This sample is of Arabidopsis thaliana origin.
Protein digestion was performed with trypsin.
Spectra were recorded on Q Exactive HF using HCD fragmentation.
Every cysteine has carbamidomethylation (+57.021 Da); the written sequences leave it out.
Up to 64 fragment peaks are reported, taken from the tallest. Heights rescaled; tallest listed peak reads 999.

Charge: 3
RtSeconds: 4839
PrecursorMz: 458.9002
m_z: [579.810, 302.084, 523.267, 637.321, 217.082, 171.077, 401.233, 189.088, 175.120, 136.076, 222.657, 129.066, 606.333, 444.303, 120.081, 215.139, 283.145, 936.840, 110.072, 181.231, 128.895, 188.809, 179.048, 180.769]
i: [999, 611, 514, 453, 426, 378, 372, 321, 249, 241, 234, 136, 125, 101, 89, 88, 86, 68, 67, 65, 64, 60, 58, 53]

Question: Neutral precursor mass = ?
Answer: Neutral mass: 1373.679 Da; formula: (m/z − 1.00728) × 3.

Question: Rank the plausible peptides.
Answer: TDLEDELDRLR - 0.99

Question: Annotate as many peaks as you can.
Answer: [(175.120, "y1"), (189.088, "a2"), (217.082, "b2"), (222.657, "y3++"), (401.233, "y6++"), (444.303, "y3"), (523.267, "y8++"), (579.810, "y9++"), (637.321, "y10++")]

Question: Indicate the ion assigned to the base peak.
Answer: The peak at m/z 579.810 is assigned to y9++, which represents the last 9 residues (LEDELDRLR), charge 2+.